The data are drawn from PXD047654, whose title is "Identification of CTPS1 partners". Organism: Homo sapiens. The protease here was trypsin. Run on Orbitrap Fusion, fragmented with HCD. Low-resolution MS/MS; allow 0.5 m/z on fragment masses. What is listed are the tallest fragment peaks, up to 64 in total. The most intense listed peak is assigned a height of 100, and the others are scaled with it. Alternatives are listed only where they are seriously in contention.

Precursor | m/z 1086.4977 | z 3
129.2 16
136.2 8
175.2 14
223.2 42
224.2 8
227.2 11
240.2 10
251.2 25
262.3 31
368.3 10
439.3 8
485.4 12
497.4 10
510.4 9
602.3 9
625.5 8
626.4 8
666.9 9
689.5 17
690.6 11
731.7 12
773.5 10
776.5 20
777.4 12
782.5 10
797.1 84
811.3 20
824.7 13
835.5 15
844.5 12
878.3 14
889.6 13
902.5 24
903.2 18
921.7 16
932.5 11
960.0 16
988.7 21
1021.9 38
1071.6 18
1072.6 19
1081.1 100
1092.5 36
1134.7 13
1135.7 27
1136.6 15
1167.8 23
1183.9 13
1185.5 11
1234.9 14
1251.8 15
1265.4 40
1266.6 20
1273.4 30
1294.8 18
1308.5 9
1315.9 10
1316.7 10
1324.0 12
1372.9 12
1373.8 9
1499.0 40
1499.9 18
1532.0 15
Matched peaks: 175.2 [y1+ +R], 262.3 [y2+ +S], 510.4 [y10++], 666.9 [y13++ +TVL], 731.7 [y14++ +E], 824.7 [y16++ +GE], 902.5 [y17++ +R], 602.3 [y17+++], 960.0 [y18++ +D], 1081.1 [y20++ +LE], 797.1 [y22+++ +LN], 835.5 [y23+++ +D], 878.3 [y24+++ +E], 240.2 [b2+ +(pyro)-QQ], 368.3 [b3+ +Q], 497.4 [b4+ +E], 1499.0 [b27++], 223.2 [b2-NH3+]
Call: (pyro)-QQQEEEDLNLEDRGEETVLGGGTREAESR
Estimated probability: 99%
Formula: C130H209N41O57
Mass error: -0.1 ppm
Intensity explained: 38%
Backbone bonds with an ion: 15 of 28
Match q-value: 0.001
Protein: G patch domain-containing protein 4 (GPATCH4, Q5T3I0)
Position in protein: 340-368
Protein's organism: Homo sapiens